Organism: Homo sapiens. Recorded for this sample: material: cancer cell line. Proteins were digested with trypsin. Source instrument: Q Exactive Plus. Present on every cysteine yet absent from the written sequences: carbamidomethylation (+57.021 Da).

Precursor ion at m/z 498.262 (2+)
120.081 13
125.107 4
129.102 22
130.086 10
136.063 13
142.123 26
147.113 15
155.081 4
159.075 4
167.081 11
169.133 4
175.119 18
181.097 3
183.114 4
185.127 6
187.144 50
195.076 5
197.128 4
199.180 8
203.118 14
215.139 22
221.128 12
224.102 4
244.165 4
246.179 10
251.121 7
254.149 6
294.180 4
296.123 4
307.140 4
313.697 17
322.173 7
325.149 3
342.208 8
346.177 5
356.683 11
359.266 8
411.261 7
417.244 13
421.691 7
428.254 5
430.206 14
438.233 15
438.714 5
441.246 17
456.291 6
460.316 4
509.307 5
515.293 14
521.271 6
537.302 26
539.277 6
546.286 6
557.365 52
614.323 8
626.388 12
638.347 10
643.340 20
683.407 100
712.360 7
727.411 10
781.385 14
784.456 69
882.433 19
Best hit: ITGS[Phospho]PTLVK
P(correct): 99%
Chemical formula: C41H75N10O16P; Theoretical neutral mass: 994.5100 Da; Bonds covered: 7 of 8; Protein match: Forkhead box protein P2 (FOXP2, O15409); Residues: 588-596; Taxon: Homo sapiens
Fragment matches: 683.407 is y7-H3PO4, 784.456 is y8-H3PO4, 557.365 is y5, 187.144 is a2, 129.102 is y1-H2O, 215.139 is b2, 882.433 is y8, 313.697 is y6-H3PO4++, 147.113 is y1, 438.233 is b5-H3PO4, 781.385 is y7, 626.388 is y6-H3PO4, 130.086 is y1-NH3, 246.179 is y2, 342.208 is y7-H3PO4++, 359.266 is y3, 411.261 is internal-PTLV, 254.149 is b3-H2O, 539.277 is b6-H3PO4, 159.075 is internal-TG, 197.128 is b2-H2O, 244.165 is a3, 460.316 is y4